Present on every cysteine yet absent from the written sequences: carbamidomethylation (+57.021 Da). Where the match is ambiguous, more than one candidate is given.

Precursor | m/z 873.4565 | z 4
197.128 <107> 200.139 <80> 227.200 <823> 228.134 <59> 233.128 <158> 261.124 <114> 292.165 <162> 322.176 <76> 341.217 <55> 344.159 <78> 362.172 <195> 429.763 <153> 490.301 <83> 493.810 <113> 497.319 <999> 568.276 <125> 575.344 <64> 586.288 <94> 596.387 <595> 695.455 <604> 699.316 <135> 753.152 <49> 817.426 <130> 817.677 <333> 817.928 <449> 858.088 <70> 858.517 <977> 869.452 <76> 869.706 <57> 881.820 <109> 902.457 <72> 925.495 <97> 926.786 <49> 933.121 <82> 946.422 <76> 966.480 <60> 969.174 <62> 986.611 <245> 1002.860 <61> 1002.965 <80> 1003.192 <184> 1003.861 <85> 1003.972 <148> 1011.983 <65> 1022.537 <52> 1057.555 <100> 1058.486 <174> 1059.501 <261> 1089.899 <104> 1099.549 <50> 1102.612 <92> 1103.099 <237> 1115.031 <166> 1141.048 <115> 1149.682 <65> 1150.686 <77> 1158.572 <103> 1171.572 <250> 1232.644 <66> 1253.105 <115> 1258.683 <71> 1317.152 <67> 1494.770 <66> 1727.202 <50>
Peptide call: [Gln->pyro-Glu]-QIPYTMMKFACFERTVELLYKYVVPKPR, 90%
Modifications: cyclisation to pyroglutamate on the N-terminus; Chemical formula: C164H252N38O40S3; Mass error: -1.3 ppm; Explained intensity: 69%; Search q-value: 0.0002; From protein: Phosphate carrier protein, mitochondrial (Mpcp2, Q9XZE4); Taxon: Drosophila melanogaster; Residues whose order the peaks leave open: Q1-I2, K8-E17, P25-R28
Assigned peaks: a_2 197.128; internal-PY-CO 233.128; internal-PY 261.124; internal-YK 292.165; b_3 322.176; internal-PYT-H2O 344.159; internal-PYT 362.172; y_7 2+ 429.763; internal-KYVV 490.301; y_8 2+ 493.810; y_4 497.319; b_5-H2O 568.276; y_9 2+ 575.344; b_5 586.288; y_5 596.387; y_6 695.455; b_6-H2O 699.316; y_26 4+ 817.426; y_26 4+ M+1 817.677; y_26 4+ M+2 817.928; y_7 858.517; y_21 3+ 881.820; y_22 3+ 925.495; y_23 3+ 969.174; y_8 986.611; y_24 3+ 1002.860; y_24 3+ M+1 1003.192; b_17 2+ 1058.486; b_18 2+ 1115.031; y_9 1149.682; y_9 M+1 1150.686; b_19 2+ 1171.572; b_20 2+ 1253.105; b_21 2+ 1317.152

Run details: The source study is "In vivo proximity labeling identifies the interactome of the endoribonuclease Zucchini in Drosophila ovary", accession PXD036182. Sample: Drosophila melanogaster. Conditions of this sample: material: ovary; genotype: transgenic Zucchini-TurboID; treatment: bait: Zucchini-TurboID; extract: streptavidin-enriched biotinylated peptides. Enzyme: trypsin. Setup: Orbitrap Eclipse, HCD.